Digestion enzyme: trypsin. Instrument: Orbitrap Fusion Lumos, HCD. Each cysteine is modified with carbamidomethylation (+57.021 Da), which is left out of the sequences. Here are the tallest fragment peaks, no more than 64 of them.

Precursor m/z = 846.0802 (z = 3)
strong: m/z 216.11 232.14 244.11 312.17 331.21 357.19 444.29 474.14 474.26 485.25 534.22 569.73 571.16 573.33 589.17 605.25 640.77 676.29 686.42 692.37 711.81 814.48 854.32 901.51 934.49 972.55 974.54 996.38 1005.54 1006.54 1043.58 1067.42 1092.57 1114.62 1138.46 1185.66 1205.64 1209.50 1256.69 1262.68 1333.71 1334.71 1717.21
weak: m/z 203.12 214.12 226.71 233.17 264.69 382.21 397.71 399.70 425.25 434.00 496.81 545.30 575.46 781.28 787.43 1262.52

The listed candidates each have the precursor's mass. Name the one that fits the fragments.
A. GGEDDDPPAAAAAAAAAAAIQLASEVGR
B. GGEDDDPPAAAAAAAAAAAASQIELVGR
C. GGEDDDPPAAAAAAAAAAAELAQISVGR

B
Series b and y, matched ions: 15 for A, 20 for B and 15 for C.

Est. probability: 0.99
Peak labels: y2 = 232.14, y3 = 331.21, y4 = 444.29, y5 = 573.33, y6 = 686.42, y7 = 814.48, y8 = 901.51, y9 = 972.55, y10 = 1043.58, y11 = 1114.62, y12 = 1185.66, y13 = 1256.69, y22++ = 974.54, b5 = 474.14, b6 = 589.17, b9 = 854.32, b11 = 996.38, b12 = 1067.42, b13 = 1138.46, b14 = 1209.50, b6-H2O = 571.16, b15-H2O = 1262.52, int AAA = 214.12, int PAAAA = 382.21